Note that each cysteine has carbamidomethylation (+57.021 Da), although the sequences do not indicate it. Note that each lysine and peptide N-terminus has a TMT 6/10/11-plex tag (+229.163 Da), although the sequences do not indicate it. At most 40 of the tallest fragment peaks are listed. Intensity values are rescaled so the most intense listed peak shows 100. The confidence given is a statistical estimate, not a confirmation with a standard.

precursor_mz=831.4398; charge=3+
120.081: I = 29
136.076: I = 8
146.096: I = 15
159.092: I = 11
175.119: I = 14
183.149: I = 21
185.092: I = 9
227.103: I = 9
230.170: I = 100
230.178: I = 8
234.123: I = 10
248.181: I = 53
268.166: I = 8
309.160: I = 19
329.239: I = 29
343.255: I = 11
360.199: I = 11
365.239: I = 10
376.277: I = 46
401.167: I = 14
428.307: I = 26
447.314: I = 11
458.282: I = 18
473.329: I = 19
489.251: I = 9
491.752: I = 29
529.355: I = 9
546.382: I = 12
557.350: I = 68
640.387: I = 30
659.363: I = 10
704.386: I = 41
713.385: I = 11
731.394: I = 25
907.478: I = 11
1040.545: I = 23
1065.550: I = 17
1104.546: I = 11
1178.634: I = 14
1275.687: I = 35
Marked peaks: 175.12 y1 +R, 360.20 y3 +GQ, 659.36 y5 +WL, 907.48 y7 +TF, 1065.55 y9 +GT, 1178.63 y10 +L, 1275.69 y11 +P, 329.24 b1 +V, 428.31 b2 +V, 557.35 b3 +E, 704.39 b4 +M[Oxidation], 1104.55 b8, 640.39 b4-CH4SO, 1040.55 b8-CH4SO, 529.36 a3, 268.17 internal PLG, 401.17 internal PSTD, 120.08 imm. F, 159.09 imm. W, 230.17 tag ion
Proposed sequence: VVEM[Oxidation]PSTDLPLGTTFWLGQR (high, 99%)
Elemental formula: C110[13C]4H179N26[15N]O33S; Precursor mass error: -0.3 ppm; Explained intensity: 59%; Order not shown by the fragments: P5-D8, G12-T13, T14-F15, W16-L17, G18-Q19

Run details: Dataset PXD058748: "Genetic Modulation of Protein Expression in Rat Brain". The sample originates from Rattus norvegicus. Digested with trypsin. Instrument = Orbitrap Fusion; fragmentation = HCD.